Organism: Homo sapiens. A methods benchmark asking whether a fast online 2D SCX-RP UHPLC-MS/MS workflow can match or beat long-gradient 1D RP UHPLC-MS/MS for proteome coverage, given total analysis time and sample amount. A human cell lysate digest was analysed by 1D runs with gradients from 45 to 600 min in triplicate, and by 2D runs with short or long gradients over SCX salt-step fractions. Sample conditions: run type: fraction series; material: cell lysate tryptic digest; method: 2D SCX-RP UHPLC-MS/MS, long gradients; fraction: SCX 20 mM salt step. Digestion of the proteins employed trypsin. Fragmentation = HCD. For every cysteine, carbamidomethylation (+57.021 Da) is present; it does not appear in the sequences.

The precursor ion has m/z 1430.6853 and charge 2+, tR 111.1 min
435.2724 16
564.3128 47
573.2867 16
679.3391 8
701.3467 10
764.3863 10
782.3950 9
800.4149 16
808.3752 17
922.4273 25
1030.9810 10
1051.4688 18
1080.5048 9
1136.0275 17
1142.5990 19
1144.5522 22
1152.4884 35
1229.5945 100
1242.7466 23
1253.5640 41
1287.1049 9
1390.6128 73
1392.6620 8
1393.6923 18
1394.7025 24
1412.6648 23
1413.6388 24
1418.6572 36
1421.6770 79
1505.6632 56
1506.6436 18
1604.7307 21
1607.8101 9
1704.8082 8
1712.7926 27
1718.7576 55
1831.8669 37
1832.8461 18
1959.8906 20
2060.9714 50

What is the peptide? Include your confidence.
STVDGLQVTQLNVDHTTENEDELFR
Confidence in the match: 99%

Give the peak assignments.
435.2724 (y3) | 564.3128 (y4) | 573.2867 (b6) | 679.3391 (y5) | 701.3467 (b7) | 782.3950 (b8-H2O) | 800.4149 (b8) | 808.3752 (y6) | 922.4273 (y7) | 1030.9810 (y17(2+)) | 1051.4688 (y8) | 1080.5048 (y18(2+)) | 1136.0275 (y19-NH3(2+)) | 1142.5990 (b11) | 1144.5522 (y19(2+)) | 1229.5945 (y21(2+)) | 1253.5640 (y10) | 1287.1049 (y22(2+)) | 1390.6128 (y11) | 1421.6770 (p-H2O(2+)) | 1505.6632 (y12) | 1604.7307 (y13) | 1607.8101 (b15) | 1718.7576 (y14) | 1831.8669 (y15) | 1959.8906 (y16) | 2060.9714 (y17)